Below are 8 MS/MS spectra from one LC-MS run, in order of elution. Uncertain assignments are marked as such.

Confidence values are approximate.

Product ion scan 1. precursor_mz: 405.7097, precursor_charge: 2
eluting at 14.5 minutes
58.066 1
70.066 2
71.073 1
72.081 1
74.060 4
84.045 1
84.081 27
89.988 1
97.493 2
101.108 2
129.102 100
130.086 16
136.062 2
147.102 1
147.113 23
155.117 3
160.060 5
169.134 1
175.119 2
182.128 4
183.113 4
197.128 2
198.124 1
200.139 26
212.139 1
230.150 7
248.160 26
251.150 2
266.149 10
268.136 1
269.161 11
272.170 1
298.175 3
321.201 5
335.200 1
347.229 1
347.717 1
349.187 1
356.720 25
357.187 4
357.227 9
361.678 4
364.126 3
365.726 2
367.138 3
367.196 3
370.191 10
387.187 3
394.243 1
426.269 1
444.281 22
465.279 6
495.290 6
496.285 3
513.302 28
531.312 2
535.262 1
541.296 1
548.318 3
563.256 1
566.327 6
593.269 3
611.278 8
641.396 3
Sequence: AKS(ph)PVTK
Assignment confidence: fairly high, 95%
Assignments:
* 147.11 = y1 +K
* 248.16 = y2 +T
* 347.23 = y3 +V
* 444.28 = y4 +P
* 611.28 = y5 +S(ph)
* 370.19 = y6++ +K
* 200.14 = b2 +AK
* 367.14 = b3 +S(ph)
* 563.26 = b5 +PV
* 129.10 = y1-H2O
* 130.09 = y1-NH3
* 230.15 = y2-H2O
* 426.27 = y4-H2O
* 513.30 = y5-H3PO4
* 593.27 = y5-H2O
* 641.40 = y6-H3PO4
* 321.20 = y6-H3PO4++
* 361.68 = y6-NH3++
* 182.13 = b2-H2O
* 183.11 = b2-NH3
* 269.16 = b3-H3PO4
* 465.28 = b5-H3PO4
* 566.33 = b6-H3PO4
* 535.26 = a5
* 356.72 = prec-H3PO4++
* 169.13 = int. PV-CO
* 197.13 = int. PV
* 298.18 = int. PVT
* 364.13 = int. S(ph)PV
* 70.07 = imm(P)
* 72.08 = imm(V)
* 74.06 = imm(T)
* 84.08 = imm(K-NH3)
* 101.11 = imm(K)

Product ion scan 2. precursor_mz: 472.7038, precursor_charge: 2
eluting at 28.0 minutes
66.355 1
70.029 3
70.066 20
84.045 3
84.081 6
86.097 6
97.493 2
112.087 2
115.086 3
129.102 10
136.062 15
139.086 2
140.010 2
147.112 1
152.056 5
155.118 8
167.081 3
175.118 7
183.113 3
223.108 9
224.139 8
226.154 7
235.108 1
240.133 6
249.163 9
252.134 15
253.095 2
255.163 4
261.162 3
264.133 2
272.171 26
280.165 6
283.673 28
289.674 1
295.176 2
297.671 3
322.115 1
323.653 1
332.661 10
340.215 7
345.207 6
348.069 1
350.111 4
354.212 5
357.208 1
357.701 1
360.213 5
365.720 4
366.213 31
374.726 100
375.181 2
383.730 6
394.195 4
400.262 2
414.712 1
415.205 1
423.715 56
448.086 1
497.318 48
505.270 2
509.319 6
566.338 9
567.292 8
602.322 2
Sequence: S(ph)LS(ph)PKPR
Assignment confidence: fairly high, 95%
Assignments:
* 175.12 = y1 +R
* 272.17 = y2 +P
* 400.26 = y3 +K
* 497.32 = y4 +P
* 249.16 = y4++
* 332.66 = y5++ +S(ph)
* 448.09 = b3 +S(ph)LS(ph)
* 566.34 = y5-H3PO4
* 283.67 = y5-H3PO4++
* 323.65 = y5-H2O++
* 340.22 = y6-H3PO4++
* 183.11 = b2-H3PO4
* 350.11 = b3-H3PO4
* 140.01 = a1
* 253.10 = a2
* 423.72 = prec-H3PO4++
* 226.15 = int. PK
* 70.07 = imm(P)
* 84.08 = imm(K-NH3)
* 86.10 = imm(L/I)
* 112.09 = imm(R-NH3)

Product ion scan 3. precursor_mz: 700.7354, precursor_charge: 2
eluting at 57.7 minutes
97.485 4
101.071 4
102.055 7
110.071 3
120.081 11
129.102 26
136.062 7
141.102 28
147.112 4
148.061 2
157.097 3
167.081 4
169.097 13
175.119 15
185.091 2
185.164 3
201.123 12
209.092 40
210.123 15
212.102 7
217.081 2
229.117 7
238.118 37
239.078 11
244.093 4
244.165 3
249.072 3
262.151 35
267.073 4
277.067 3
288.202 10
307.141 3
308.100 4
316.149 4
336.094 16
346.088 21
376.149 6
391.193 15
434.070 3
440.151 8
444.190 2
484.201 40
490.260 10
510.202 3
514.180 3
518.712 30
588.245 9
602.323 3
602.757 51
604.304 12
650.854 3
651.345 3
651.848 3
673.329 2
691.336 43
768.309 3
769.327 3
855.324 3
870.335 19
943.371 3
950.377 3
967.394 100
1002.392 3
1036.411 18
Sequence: no reliable match

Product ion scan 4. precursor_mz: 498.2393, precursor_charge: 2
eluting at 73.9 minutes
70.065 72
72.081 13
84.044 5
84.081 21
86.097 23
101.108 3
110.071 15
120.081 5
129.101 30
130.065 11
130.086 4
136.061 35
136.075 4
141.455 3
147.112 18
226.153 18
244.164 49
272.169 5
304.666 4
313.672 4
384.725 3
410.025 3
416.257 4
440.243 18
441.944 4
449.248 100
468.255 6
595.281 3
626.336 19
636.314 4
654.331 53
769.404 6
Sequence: KPNWAT(ph)AK
Assignment confidence: very low, 25%
Other possibilities: something else, medium, 75%
Assignments:
* 147.11 = y1 +K
* 226.15 = b2 +KP
* 129.10 = y1-H2O
* 130.09 = y1-NH3
* 769.40 = y7-H3PO4
* 101.11 = a1
* 449.25 = prec-H3PO4++
* 70.07 = imm(P)
* 84.08 = imm(K-NH3)

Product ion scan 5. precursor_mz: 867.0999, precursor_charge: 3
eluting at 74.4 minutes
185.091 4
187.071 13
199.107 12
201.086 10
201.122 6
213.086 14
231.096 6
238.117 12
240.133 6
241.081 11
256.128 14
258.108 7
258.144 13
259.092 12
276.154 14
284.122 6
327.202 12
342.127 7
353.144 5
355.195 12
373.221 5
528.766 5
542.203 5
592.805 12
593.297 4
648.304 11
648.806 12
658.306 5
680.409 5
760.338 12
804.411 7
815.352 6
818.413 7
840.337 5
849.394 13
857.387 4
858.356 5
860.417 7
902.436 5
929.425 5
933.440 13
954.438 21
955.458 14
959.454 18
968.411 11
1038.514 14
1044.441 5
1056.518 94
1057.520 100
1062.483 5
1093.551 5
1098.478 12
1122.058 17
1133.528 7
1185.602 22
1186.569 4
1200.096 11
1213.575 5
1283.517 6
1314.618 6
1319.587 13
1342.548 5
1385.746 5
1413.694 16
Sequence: no confident match

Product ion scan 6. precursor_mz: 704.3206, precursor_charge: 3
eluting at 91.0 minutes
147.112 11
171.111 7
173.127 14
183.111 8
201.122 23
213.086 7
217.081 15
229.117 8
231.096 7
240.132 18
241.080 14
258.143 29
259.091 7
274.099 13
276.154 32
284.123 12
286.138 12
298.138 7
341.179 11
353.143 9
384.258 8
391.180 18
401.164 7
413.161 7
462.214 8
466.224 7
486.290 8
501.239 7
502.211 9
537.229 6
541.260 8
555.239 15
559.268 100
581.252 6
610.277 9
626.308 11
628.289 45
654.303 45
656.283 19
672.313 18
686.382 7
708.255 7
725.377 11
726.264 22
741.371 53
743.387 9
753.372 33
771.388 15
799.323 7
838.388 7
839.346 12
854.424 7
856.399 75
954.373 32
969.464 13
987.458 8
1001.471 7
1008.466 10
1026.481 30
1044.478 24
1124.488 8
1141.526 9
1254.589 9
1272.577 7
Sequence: no confident match

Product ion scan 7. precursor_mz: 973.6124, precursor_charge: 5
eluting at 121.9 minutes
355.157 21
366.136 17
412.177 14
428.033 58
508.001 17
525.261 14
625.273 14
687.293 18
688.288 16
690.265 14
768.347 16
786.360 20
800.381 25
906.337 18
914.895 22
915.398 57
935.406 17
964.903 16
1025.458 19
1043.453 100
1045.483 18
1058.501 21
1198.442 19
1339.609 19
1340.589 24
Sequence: none found

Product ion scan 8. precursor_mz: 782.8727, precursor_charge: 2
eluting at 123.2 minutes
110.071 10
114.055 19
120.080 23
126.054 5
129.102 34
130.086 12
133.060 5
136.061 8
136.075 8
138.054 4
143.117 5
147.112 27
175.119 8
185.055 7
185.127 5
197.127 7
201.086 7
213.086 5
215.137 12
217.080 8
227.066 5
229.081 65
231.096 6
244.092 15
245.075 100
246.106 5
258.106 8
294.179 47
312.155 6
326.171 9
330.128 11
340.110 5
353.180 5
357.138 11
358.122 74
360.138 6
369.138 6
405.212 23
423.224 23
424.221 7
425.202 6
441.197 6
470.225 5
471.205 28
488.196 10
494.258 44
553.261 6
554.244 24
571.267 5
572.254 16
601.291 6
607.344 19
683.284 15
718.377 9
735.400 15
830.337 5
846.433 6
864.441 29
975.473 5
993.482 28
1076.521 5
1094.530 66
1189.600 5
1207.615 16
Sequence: unassigned

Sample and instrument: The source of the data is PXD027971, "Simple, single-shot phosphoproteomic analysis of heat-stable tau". The study's record names Macaca mulatta and Rattus norvegicus. The study develops an antibody-free, single-shot LC-MS/MS method to profile phosphorylation across the whole heat-stable tau protein, first in young versus aged rat frontal cortex and then in rhesus macaque prefrontal cortex. Macaques of different ages, young (<18 years) and aged (>18 years), including an aged animal with known low tau phosphorylation, were analysed. Each sample was run as total lysate and after TiO2 phosphopeptide enrichment, using either DTT or TCEP reduction. The sample: material: dorsolateral prefrontal cortex; time: 7 years of age; age group: young; extract: heat-stable fraction, TiO2 phosphopeptide enrichment. The digesting enzyme was trypsin. The experiment used Q Exactive as its mass spectrometer.